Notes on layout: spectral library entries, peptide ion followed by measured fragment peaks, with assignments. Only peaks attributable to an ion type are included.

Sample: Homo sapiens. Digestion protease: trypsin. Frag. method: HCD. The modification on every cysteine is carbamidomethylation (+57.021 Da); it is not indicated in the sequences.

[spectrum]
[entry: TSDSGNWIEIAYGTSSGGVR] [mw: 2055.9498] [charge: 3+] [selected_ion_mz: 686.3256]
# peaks
136.076; 999 immonium Y
158.093; 48 y1-NH3
159.078; 19 GT internal
159.092; 96 immonium W
161.093; 122 a2
171.077; 75 b2-H2O
175.119; 216 y1
185.129; 20 IA internal
189.087; 95 b2
203.067; 36 SD internal
207.113; 139 AY-CO internal
215.139; 114 IE-CO internal
221.092; 47 YG internal
235.107; 49 AY internal
243.135; 88 IE internal
274.187; 20 y2
286.103; 22 b3-H2O
314.172; 18 EIA internal
331.207; 65 y3
371.205; 46 y4-NH3
388.231; 275 y4
429.215; 20 WIE internal
433.212; 19 y9-H2O++
445.185; 19 SGNW internal
475.264; 313 y5
545.190; 20 b6-NH3
562.212; 36 b6
562.295; 326 y6
645.335; 17 y7-H2O
663.344; 308 y7
702.355; 241 y8-H2O
720.366; 905 y8
730.284; 61 b7-H2O
731.266; 97 b7-NH3
748.290; 130 b7
844.355; 39 b8-NH3
861.374; 33 b8
865.421; 137 y9-H2O
883.430; 343 y9
936.455; 95 y10-H2O
954.473; 114 y10
972.413; 50 b9-H2O
973.398; 96 b9-NH3
990.418; 130 b9
1067.553; 39 y11
1178.579; 18 y12-H2O
1196.601; 19 y12
Match confidence: 99%

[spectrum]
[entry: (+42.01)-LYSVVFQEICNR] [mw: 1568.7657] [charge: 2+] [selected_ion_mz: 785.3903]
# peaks
101.071; 46 immonium Q
120.081; 228 immonium F
128.107; 684 a1
136.076; 396 immonium Y
158.092; 41 y1-NH3
159.112; 46 SV-CO internal
171.149; 67 VV-CO internal
175.120; 205 y1
187.108; 84 SV internal
199.144; 48 VV internal
230.114; 81 QE-CO internal
233.092; 45 YS-H2O internal
251.103; 46 YS internal
258.108; 55 QE internal
272.134; 55 y2-NH3
276.134; 53 FQ internal
289.161; 67 y2
291.170; 623 a2
301.155; 162 b2-H2O
319.165; 315 b2
388.187; 999 b3-H2O
405.178; 91 FQE internal
406.198; 301 b3
432.166; 126 y3-NH3
449.192; 197 y3
487.255; 275 b4-H2O
504.243; 50 VFQE internal
505.266; 87 b4
562.278; 279 y4
691.319; 220 y5
802.352; 77 y6-NH3
819.380; 262 y6
949.431; 91 y7-NH3
966.448; 824 y7
1048.486; 43 y8-NH3
1065.516; 636 y8
1164.586; 134 y9
1251.616; 355 y10
1414.681; 27 y11
Match confidence: 99%

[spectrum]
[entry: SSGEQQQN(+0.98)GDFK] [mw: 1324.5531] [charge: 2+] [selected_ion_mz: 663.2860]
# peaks
129.103; 114 y1-H2O
145.061; 87 SG internal
147.077; 291 a2
147.113; 229 y1
157.061; 177 b2-H2O
175.071; 306 b2
187.072; 602 GE internal
214.083; 206 b3-H2O
240.099; 122 EQ-H2O internal
258.109; 131 EQ internal
294.181; 999 y2
315.131; 202 GEQ internal
333.138; 157 a4
361.134; 195 b4
409.212; 151 y3
466.231; 621 y4
474.217; 140 y8-H2O++
489.193; 197 b5
581.255; 657 y5
691.300; 172 y6-H2O
709.315; 536 y6
819.366; 214 y7-H2O
820.353; 599 y7-NH3
837.382; 515 y7
948.414; 576 y8-NH3
965.431; 527 y8
1151.505; 316 y10
Match confidence: 99%